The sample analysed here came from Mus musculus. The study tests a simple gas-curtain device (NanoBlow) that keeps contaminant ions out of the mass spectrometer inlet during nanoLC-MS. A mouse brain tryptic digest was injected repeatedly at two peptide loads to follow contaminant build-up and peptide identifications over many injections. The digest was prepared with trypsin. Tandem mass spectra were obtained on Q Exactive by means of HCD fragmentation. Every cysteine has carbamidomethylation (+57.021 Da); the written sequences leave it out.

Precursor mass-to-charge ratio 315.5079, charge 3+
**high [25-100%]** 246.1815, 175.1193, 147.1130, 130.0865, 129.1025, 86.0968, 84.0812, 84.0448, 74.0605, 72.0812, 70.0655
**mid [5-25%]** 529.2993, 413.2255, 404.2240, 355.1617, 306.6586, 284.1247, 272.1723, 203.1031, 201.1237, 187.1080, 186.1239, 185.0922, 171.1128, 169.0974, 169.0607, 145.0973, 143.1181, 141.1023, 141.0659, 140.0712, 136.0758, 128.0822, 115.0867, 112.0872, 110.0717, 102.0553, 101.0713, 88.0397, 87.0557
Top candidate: TEGKPADVK
Certainty: 90%
Other candidates: none
Modifications: none
Molecular formula: C40H69N11O15
Monoisotopic mass: 943.4975 Da
Cleavages seen: 3 of 8
Protein match: Microtubule-associated protein 4 (Map4, P27546)
Position in protein: 812-820
Neutral mass: 943.502 Da
Marked peaks:
  147.11 y1 +K
  74.06 y1++
  246.18 y2 +V
  529.30 y5 +PAD
  129.10 y1-H2O
  130.09 y1-NH3
  413.23 y8-H2O++
  203.10 a2
  284.12 int(PAD)
  70.07 P immonium
  72.08 V immonium
  84.04 E-H2O immonium
  84.08 K-NH3 immonium
  88.04 D immonium
  102.06 E immonium